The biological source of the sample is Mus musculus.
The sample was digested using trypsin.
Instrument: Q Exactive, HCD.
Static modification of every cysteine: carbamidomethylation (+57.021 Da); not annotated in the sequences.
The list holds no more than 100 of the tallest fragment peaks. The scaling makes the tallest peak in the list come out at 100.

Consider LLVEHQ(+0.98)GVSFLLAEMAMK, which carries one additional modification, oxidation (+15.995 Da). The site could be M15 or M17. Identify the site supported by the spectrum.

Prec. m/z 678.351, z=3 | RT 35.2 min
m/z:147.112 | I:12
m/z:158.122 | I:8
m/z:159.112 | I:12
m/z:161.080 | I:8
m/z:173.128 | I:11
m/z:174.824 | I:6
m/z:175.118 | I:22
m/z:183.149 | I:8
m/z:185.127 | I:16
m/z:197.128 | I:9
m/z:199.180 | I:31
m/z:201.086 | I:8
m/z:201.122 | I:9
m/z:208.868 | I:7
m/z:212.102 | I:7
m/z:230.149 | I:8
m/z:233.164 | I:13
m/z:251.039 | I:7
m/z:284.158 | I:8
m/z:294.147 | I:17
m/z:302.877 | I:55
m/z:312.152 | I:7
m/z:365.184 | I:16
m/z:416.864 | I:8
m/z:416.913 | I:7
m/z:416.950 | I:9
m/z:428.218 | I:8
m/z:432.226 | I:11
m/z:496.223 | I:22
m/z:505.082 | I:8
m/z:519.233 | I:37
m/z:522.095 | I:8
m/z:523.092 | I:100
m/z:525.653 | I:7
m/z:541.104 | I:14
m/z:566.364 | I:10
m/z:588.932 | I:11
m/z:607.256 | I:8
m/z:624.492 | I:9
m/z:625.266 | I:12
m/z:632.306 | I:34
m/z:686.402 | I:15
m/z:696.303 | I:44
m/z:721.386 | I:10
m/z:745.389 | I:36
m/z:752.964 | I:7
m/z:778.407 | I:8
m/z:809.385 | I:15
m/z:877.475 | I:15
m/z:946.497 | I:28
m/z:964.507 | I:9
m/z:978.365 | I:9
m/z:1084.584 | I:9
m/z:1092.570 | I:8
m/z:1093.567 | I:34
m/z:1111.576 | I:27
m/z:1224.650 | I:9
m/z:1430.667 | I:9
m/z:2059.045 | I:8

ion(s): y2+ at 294.147 and y3+ at 365.184 | fits: M17 | does not fit: M15. The site is M17, and the peptide is written LLVEHQ(+0.98)GVSFLLAEMAM(+15.99)K.

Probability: 0.90
Marked peaks:
y6+: 696.303
y7-CH4SO+: 745.389
b10-H2O+: 1093.567
y6-CH4SO+: 632.306
a2+: 199.180
b9-H2O+: 946.497
b10+: 1111.576
y4+: 496.223
y2+: 294.147
y3+: 365.184
y7+: 809.385
b8+: 877.475
y5+: 625.266
y1+: 147.112
y4-CH4SO+: 432.226
b6+: 721.386
b9+: 964.507
b11+: 1224.650
b7+: 778.407
y2-CH4SO+: 230.149
y10-CH4SO+: 1092.570
y5-H2O+: 607.256